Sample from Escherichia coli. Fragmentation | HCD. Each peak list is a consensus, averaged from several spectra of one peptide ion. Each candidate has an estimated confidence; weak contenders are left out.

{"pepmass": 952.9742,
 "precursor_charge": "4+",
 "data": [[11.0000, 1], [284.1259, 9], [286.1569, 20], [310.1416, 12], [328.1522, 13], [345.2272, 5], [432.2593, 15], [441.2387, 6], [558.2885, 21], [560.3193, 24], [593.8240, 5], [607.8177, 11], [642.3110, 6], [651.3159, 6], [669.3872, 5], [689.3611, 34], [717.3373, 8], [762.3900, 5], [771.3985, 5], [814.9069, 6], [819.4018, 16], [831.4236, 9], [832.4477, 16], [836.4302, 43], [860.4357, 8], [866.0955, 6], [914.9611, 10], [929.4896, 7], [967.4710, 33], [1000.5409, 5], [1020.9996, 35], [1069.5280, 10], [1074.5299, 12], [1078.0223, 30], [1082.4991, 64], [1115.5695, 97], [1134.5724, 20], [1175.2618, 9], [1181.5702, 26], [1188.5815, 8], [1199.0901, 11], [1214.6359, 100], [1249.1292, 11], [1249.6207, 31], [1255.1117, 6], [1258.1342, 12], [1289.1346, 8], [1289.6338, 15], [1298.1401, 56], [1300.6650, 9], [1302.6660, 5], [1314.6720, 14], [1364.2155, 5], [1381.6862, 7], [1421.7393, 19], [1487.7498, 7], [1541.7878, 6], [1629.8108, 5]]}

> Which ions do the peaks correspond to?
y3: 345.2272
y4: 432.2593
y5: 560.3193
y6: 689.3611
y7: 836.4302
y8: 967.4710
y9: 1082.4991
y10: 1181.5702
y12: 1381.6862
y15^2+: 914.9611
y17^2+: 1020.9996
y18^2+: 1078.0223
y19^2+: 1134.5724
y20^2+: 1199.0901
y21^2+: 1249.6207
y22^2+: 1298.1401
y30^3+: 1175.2618
b2: 286.1569
b5: 669.3872
b6: 832.4477
b8: 1000.5409
b9: 1115.5695
b9^2+: 558.2885
b10: 1214.6359
b10^2+: 607.8177
b13: 1541.7878
b13^2+: 771.3985
b21^2+: 1258.1342
b22^2+: 1314.6720
b23^2+: 1364.2155
b30^3+: 1188.5815
y7-17: 819.4018
y22-18^2+: 1289.1346
y22-17^2+: 1289.6338
b13-18^2+: 762.3900
b21-18^2+: 1249.1292
internal PAD: 284.1259
internal PTE-18: 310.1416
internal PTE: 328.1522
internal PTEI: 441.2387

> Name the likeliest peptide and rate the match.
1. VWLNRYPADVPTEINPDRYQSLVDMFEQSVAR, firm

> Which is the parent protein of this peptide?
Long-chain-fatty-acid--CoA ligase (fadD, P69451), residues 4 to 35.

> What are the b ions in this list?
b2, b5, b6, b8, b9, b10, b13, b21, b22, b23 and b30.

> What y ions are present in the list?
y3, y4, y5, y6, y7, y8, y9, y10, y12, y15, y17, y18, y19, y20, y21, y22 and y30.

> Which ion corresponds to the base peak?
The ion at m/z 1214.6359 is b10, corresponding to the first 10 residues (VWLNRYPADV), charge 1+.